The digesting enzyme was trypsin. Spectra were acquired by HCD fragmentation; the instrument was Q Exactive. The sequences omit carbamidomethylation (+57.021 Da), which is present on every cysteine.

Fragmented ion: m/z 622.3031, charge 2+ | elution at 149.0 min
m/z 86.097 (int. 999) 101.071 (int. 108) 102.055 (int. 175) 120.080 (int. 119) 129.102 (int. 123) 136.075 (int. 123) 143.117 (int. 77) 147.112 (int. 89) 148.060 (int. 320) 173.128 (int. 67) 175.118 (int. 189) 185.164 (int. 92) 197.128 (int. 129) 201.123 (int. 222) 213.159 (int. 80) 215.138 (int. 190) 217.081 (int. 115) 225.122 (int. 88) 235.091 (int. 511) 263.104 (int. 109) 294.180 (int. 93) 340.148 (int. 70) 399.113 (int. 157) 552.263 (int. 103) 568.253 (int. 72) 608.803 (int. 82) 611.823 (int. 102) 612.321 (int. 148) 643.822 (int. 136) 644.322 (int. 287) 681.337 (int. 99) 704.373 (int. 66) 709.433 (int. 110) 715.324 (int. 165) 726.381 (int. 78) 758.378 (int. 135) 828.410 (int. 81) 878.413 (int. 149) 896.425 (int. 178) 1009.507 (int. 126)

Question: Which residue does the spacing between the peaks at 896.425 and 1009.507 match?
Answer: Observed difference: 113.082. Matching residue: leucine or isoleucine (L/I). Residue mass: 113.084.

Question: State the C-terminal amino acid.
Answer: Residue: glutamate (E).

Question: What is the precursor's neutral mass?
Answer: The neutral mass is 1242.592 Da, from (m/z − 1.00728) × 2.

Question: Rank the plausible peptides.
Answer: {"EGMIHISQLSE": 0.99}

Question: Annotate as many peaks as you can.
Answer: {"imm L/I": 86.097, "y2": 235.091, "y1": 148.060, "internal IS": 201.123, "b8": 896.425, "a1": 102.055, "b8-H2O": 878.413, "b9": 1009.507, "y2-H2O": 217.081, "imm Q": 101.071, "b6": 681.337, "b5": 568.253, "internal IS-CO": 173.128}